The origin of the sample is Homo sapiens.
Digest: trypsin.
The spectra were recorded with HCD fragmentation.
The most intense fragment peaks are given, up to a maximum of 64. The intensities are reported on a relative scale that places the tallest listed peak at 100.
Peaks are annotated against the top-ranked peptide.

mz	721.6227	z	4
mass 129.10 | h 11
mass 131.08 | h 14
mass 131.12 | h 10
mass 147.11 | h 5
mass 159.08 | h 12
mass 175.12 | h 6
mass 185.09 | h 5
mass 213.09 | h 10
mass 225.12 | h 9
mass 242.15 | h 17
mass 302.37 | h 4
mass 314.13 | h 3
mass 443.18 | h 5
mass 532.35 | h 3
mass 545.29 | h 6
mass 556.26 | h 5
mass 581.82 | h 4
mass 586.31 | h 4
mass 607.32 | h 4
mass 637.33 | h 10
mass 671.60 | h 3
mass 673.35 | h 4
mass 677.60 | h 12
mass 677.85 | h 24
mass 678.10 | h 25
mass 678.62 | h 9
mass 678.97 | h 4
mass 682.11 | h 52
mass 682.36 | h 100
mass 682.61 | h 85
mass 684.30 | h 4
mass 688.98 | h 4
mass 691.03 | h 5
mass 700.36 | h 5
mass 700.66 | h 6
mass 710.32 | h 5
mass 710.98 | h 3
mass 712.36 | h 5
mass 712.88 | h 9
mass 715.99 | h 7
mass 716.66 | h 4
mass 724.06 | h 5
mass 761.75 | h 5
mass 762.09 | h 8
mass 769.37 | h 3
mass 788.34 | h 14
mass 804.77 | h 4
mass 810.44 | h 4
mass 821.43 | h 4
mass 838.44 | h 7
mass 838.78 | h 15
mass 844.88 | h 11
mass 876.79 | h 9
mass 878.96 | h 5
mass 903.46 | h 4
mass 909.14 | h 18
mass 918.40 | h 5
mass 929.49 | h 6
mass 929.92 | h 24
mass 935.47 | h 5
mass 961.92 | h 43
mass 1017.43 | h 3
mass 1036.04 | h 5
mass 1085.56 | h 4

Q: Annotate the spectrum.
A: 147.11 -> y1, 532.35 -> y5, 821.43 -> y8, 935.47 -> y9, 581.82 -> y11²⁺, 810.44 -> y15²⁺, 878.96 -> y16²⁺, 586.31 -> y16³⁺, 929.49 -> y17²⁺, 1036.04 -> y19²⁺, 691.03 -> y19³⁺, 1085.56 -> y20²⁺, 724.06 -> y20³⁺, 761.75 -> y21³⁺, 804.77 -> y22³⁺, 838.44 -> y23³⁺, 876.79 -> y24³⁺, 909.14 -> y25³⁺, 682.11 -> y25⁴⁺, 159.08 -> b2, 129.10 -> y1-H2O, 637.33 -> y12-H2O²⁺, 131.08 -> a2, 682.36 -> y25⁴⁺+i, 682.61 -> y25⁴⁺+2i, 762.09 -> y21³⁺+i, 838.78 -> y23³⁺+i

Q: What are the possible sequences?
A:
1. SAPDTELVNVTHLNTEVKNSSDTGKVK: firm